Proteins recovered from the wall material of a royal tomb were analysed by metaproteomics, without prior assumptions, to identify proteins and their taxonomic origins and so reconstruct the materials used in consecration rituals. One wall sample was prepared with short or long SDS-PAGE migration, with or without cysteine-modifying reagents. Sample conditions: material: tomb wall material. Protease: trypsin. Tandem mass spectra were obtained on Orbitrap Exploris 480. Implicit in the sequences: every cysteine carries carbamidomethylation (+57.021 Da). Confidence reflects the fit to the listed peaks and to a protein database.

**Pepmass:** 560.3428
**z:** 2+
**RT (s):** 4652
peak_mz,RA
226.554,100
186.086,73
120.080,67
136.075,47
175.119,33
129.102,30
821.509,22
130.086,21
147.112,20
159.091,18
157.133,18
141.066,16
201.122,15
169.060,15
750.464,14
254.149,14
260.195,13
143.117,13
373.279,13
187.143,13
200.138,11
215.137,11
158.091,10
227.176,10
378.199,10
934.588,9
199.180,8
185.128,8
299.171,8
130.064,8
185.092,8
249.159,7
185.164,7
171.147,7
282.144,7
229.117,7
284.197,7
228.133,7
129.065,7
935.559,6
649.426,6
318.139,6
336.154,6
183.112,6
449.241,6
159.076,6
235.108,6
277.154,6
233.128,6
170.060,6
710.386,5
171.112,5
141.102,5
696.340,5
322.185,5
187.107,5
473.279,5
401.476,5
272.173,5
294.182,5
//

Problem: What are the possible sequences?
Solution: ANIATYLLLK
Estimated confidence: 99%
Alternative assignments: none close

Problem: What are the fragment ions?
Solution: 147.11 [y1] | 260.20 [y2] | 373.28 [y3] | 649.43 [y5] | 750.46 [y6] | 821.51 [y7] | 934.59 [y8] | 186.09 [b2] | 299.17 [b3] | 129.10 [y1-H2O] | 130.09 [y1-NH3] | 169.06 [b2-NH3] | 282.14 [b3-NH3] | 158.09 [a2] | 336.15 [internal ATY] | 378.20 [internal TYL] | 136.08 [imm(Y)]